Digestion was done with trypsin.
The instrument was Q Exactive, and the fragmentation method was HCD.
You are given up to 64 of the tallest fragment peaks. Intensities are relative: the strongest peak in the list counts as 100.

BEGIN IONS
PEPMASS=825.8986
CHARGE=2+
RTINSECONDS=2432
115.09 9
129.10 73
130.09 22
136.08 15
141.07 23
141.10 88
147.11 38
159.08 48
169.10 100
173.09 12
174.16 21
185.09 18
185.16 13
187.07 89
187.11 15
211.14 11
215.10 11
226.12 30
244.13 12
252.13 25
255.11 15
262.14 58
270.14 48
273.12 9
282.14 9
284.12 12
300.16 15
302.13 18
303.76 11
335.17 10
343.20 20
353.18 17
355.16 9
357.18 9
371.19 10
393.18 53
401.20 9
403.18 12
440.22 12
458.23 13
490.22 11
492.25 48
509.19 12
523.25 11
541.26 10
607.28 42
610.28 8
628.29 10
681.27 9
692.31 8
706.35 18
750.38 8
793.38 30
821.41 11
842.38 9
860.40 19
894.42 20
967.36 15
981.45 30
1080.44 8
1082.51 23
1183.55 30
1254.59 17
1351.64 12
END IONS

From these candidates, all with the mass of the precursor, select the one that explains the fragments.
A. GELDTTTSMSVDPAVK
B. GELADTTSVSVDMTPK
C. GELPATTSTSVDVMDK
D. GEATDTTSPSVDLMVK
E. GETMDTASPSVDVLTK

Answer: C, GELPATTSTSVDVMDK.

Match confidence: confident
Fragment assignments:
ion	m/z
int PA	169.10
b2+	187.07
int PA-CO	141.10
y1-H2O+	129.10
y2+	262.14
y3+	393.18
y4+	492.25
int PAT	270.14
a2+	159.08
y5+	607.28
y1+	147.11
y9+	981.45
y7+	793.38
y11+	1183.55
int PAT-H2O	252.13
y10+	1082.51
y1-NH3+	130.09
y8+	894.42
y6+	706.35
int SVD	302.13
y12+	1254.59
int SV	187.11
b3+	300.16
int PATTS	458.23
int TSVD	403.18
int SVD-H2O	284.12
y13+	1351.64
y2-H2O+	244.13
int AT	173.09
int VD	215.10
int LP	211.14
int PATT	371.19
int SVDV	401.20
b3-H2O+	282.14